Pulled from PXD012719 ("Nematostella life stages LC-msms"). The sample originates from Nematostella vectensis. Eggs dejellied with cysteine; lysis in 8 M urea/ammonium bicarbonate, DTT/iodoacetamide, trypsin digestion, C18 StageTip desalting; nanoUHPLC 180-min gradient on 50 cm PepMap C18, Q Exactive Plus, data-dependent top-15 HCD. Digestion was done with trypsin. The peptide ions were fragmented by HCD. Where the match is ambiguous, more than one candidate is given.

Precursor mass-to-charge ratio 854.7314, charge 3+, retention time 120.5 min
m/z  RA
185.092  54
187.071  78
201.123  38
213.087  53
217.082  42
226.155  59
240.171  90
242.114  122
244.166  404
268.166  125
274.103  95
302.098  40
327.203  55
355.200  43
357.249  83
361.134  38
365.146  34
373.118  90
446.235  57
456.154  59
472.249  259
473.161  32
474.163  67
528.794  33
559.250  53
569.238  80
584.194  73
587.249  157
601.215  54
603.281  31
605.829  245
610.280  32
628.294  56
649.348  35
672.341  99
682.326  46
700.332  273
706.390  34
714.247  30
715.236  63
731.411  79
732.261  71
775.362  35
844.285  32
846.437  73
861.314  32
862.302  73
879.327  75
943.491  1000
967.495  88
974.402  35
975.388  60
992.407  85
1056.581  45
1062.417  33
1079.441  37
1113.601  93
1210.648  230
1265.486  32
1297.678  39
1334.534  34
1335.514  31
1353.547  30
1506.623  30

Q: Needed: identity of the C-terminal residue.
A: The residue is lysine (K).

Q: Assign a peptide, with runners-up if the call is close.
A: DGEGNQMFLSGESPGLPDC(+57.02)TLLPK [0.99]

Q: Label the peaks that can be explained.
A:
mz,ion
185.092,int SP
187.071,int GE
201.123,int LS
213.087,int PD
217.082,int ES
226.155,y2-H2O
242.114,int SPG
244.166,y2
268.166,int PGL
274.103,a3
302.098,b3
355.200,int SPGL
357.249,y3
361.134,int SGES
373.118,int PDC(+57.02)
472.249,y8^2
473.161,b5
474.163,int PDC(+57.02)T
528.794,y9^2
584.194,b6-NH3
587.249,int PDC(+57.02)TL
601.215,b6
605.829,y11^2
649.348,y12^2
700.332,int PDC(+57.02)TLL
714.247,b7-H2O
715.236,b7-NH3
731.411,y6
732.261,b7
846.437,y7
861.314,b8-H2O
862.302,b8-NH3
879.327,b8
943.491,y8
974.402,b9-H2O
975.388,b9-NH3
992.407,b9
1056.581,y9
1062.417,b10-NH3
1079.441,b10
1113.601,y10
1210.648,y11
1297.678,y12
1334.534,b13-H2O
1335.514,b13-NH3
1506.623,b15

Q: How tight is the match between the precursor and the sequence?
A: Against the calculated m/z of 854.7332, the error is -2.1 ppm.

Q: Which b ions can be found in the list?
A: b3, b5, b6, b7, b8, b9, b10 and b15.

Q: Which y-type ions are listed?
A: y2, y3, y6, y7, y8, y9, y10, y11 and y12.

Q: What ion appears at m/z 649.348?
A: The annotation at m/z 649.348 is y12^2, which stands for the last 12 residues (SPGLPDCTLLPK), charge 2+.